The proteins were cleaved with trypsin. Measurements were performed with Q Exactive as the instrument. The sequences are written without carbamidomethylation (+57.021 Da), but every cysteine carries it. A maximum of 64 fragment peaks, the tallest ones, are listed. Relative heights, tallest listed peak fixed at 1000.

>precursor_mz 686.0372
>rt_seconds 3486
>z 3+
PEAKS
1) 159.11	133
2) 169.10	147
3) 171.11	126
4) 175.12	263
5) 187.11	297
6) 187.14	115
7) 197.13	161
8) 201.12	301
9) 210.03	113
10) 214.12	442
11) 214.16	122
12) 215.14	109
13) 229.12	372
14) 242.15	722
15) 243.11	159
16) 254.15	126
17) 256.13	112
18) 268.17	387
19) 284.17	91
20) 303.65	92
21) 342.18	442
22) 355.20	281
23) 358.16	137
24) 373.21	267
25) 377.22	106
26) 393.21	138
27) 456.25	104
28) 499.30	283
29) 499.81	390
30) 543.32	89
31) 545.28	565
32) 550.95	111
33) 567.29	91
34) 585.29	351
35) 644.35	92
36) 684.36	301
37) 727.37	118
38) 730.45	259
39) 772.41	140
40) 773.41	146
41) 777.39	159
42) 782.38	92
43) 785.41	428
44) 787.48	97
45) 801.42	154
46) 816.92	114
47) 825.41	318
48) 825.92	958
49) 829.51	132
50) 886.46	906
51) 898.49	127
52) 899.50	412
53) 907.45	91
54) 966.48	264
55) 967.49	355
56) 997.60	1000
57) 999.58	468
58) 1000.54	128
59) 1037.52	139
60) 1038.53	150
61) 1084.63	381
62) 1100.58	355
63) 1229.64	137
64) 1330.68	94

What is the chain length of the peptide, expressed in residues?
19 amino acid residues.

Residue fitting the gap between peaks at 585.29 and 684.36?
Observed difference: 99.07. Matching residue: valine (V). Residue mass: 99.07.

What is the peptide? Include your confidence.
VNQIGTLTETLTTVETAHK - confident

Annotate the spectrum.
[(214.12, "b2"), (284.17, "y2"), (342.18, "b3"), (373.21, "internal GTLT"), (393.21, "y7++"), (456.25, "y4"), (567.29, "y5-H2O"), (585.29, "y5"), (684.36, "y6"), (785.41, "y7"), (801.42, "y15++"), (886.46, "y8"), (1100.58, "y10"), (1229.64, "y11"), (1330.68, "y12")]
Likely interfering peptide: AGLYPTSVDLAGHQVPSWR (3+, m/z 685.35): y1 175.12, b3 242.15, y4 545.28, y6 772.41, y8 966.48, y9 1037.52